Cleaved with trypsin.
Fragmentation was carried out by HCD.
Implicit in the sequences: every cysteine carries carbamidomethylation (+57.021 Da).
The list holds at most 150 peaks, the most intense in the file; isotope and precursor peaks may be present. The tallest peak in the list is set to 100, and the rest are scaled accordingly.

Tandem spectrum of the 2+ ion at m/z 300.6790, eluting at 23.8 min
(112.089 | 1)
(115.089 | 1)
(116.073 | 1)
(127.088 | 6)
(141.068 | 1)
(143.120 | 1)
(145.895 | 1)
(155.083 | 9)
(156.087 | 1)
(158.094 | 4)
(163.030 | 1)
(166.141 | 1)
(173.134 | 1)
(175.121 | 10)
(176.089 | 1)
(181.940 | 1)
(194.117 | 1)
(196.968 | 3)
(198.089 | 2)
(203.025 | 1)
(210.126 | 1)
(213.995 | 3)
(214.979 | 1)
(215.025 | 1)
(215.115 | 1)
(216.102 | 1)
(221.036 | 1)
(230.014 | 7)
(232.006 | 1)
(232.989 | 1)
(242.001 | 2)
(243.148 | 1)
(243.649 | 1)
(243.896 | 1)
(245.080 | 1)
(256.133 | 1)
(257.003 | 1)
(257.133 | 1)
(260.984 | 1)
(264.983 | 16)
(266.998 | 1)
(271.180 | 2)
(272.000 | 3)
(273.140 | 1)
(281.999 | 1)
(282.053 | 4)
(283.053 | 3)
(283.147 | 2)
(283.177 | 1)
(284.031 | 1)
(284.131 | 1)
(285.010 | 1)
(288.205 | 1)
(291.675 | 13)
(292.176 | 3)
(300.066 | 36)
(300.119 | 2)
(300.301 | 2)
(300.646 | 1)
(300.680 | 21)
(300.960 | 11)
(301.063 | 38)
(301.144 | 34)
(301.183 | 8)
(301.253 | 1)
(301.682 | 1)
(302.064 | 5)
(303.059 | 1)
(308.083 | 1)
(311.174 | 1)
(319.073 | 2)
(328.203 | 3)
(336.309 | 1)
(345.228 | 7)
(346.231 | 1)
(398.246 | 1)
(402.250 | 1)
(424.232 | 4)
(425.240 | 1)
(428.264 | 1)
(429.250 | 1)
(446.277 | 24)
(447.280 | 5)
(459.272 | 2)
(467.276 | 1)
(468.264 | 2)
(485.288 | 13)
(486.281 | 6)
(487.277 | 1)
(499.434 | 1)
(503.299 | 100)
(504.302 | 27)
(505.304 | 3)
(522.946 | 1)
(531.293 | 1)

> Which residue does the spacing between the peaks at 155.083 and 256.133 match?
A difference of 101.050 is observed; it matches threonine (T), residue mass 101.048.

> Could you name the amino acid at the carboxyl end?
The residue is arginine (R).

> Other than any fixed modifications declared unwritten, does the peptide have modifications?
The answer is no.

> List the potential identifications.
PGTGLR
Chance of being right: 0.90

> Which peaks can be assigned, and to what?
503.30 -> y(5); 504.30 -> y(5) M+1; 446.28 -> y(4); 300.68 -> precursor++; 291.68 -> precursor-H2O++; 485.29 -> y(5)-H2O; 175.12 -> y(1); 155.08 -> b(2); 345.23 -> y(3); 127.09 -> a(2); 447.28 -> y(4) M+1; 158.09 -> y(1)-NH3; 328.20 -> y(3)-NH3; 505.30 -> y(5) M+2; 292.18 -> precursor-H2O++ M+1; 198.09 -> internal-GTG-H2O; 271.18 -> y(2)-NH3; 256.13 -> b(3); 346.23 -> y(3) M+1; 243.15 -> y(5)-H2O++; 288.21 -> y(2); 429.25 -> y(4)-NH3; 428.26 -> y(4)-H2O; 156.09 -> b(2) M+1; 243.65 -> y(5)-H2O++ M+1; 216.10 -> internal-GTG; 112.09 -> imm. R-NH3

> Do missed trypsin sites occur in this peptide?
Missed cleavages: none.

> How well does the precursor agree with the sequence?
The calculated m/z equals 300.6768; accordingly, the error equals +7.2 ppm.

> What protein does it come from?
Autoimmune regulator (AIRE, O43918), residues 466 to 471; number of other genes with the same peptide: 1.

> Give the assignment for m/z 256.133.
The peak at m/z 256.133 belongs to b(3), i.e. the first 3 residues (PGT), charge 1+.